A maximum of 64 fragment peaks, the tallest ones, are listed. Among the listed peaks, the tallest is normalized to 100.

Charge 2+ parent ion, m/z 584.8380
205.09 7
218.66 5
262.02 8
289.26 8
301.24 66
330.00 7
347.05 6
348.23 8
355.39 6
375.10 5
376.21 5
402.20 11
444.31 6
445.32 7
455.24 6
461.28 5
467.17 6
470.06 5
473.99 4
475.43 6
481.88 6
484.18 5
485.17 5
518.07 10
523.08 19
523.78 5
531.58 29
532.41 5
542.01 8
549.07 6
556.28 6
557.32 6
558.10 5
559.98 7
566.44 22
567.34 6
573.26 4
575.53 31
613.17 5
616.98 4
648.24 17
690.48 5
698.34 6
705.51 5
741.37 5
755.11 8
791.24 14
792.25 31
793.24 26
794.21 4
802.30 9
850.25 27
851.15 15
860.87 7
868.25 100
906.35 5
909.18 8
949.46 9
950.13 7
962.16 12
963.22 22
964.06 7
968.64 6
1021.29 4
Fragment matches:
868.25: b10
301.24: y3
575.53: precursor-H2O(2+)
850.25: b10-H2O
851.15: b10-H2O+i
755.11: b9
542.01: y6
556.28: b6
467.17: b5-H2O
698.34: b8
613.17: y7
485.17: b5
Top hit: SLNLGAAAGIPGK [99%]
Theoretical neutral mass: 1167.6612 Da
Mass error: +0.2 ppm
Matched intensity: 38%
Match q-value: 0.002
Precursor neutral mass: 1167.661 Da

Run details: The sample material stems from Oryza sativa. Conditions of this sample: material: undifferentiated cultured cells; extract: tryptic digest; fraction: SCX fraction 2. The sample was digested using trypsin. Which instrument? LTQ Orbitrap. MS2 resolution: low (0.5 m/z tolerance).